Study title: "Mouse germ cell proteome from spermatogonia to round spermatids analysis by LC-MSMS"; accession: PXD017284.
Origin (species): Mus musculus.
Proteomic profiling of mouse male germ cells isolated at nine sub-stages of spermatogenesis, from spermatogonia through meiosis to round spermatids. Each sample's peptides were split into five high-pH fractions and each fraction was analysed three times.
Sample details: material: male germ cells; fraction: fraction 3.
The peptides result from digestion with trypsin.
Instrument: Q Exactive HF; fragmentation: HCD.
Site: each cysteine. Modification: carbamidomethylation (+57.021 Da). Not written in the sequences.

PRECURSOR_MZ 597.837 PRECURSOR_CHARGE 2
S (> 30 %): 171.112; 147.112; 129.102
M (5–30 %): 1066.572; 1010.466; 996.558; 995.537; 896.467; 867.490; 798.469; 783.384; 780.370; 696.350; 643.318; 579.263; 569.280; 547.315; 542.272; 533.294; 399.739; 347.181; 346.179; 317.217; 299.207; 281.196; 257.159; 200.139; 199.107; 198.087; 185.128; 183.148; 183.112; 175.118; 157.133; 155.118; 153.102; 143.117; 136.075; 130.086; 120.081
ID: KAVLSYSEGLK
Confidence: 0.99
Close rivals: none found
Elemental formula: C54H91N13O17
Explained intensity: 48%
Backbone bonds with an ion: 8 of 10
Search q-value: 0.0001
Protein match: Tetratricopeptide repeat protein 4 (Ttc4, Q8R3H9)
Protein's organism: Mus musculus
Peak labels:
147.112 y1 +K
317.217 y3 +GL
533.294 y5 +SE
696.350 y6 +Y
783.384 y7 +S
896.467 y8 +L
995.537 y9 +V
1066.572 y10 +A
200.139 b2 +KA
299.207 b3 +V
129.102 y1-H2O
130.086 y1-NH3
183.112 b2-NH3
281.196 b3-H2O
136.075 imm Y